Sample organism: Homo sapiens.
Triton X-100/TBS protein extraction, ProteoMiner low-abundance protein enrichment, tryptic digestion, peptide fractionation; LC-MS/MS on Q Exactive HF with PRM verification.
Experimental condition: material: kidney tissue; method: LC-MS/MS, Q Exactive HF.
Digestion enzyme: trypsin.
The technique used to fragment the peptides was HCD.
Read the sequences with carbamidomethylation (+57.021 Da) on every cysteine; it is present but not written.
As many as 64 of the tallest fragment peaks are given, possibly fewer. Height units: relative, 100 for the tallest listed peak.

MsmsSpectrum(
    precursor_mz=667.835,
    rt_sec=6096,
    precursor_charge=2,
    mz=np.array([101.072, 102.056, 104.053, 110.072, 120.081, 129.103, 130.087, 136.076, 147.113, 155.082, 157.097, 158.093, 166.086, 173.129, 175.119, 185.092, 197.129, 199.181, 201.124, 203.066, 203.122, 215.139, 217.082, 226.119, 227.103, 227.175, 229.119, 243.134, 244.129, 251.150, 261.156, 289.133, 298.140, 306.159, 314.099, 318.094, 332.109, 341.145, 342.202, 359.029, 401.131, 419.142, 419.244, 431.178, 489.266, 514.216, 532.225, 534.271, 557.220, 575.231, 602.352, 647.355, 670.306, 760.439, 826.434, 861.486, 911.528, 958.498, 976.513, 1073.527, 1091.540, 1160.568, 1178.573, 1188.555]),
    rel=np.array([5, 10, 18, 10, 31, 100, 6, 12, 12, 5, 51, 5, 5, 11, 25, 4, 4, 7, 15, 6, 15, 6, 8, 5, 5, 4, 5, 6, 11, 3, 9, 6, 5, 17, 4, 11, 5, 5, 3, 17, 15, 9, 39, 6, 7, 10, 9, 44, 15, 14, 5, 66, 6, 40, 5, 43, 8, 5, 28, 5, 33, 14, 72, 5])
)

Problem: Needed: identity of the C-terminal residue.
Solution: The residue is arginine (R).

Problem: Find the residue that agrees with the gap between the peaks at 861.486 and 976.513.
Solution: A difference of 115.027 is observed; it matches aspartate (D), residue mass 115.027.

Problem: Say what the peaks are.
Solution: a1 = 129.10, y10 = 1178.57, y5 = 647.36, b1 = 157.10, y4 = 534.27, y7 = 861.49, y6 = 760.44, y3 = 419.24, y9 = 1091.54, y8 = 976.51, y1 = 175.12, Imm-M = 104.05, y2 = 306.16, int. LD-CO = 201.12, b5-H2O = 557.22, b5 = 575.23, b2 = 244.13, int. SDD = 318.09, int. SDDT = 419.14, int. DT = 217.08, int. LL-CO = 199.18, int. TL = 215.14, y2-NH3 = 289.13, int. SD = 203.07, b6-H2O = 670.31, y8-H2O = 958.50, int. LD = 229.12, b3-H2O = 341.15, int. DDT = 332.11, b2-H2O = 226.12, y9-H2O = 1073.53, y1-NH3 = 158.09, int. LL = 227.18, int. DDT-H2O = 314.10, int. TL-H2O = 197.13, int. LLD = 342.20

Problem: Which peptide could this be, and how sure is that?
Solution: (carb)-LSDDTLLDIMR
Assignment confidence: almost certain

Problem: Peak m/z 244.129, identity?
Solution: m/z 244.129 is assigned as b2, that is, the first 2 residues (LS), charge 1+.

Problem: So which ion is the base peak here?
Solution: m/z 129.103 is a1: the first residue (L), charge 1+, minus CO.

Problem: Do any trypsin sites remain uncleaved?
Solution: Missed sites: 0.

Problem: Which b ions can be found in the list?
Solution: b1, b2 and b5.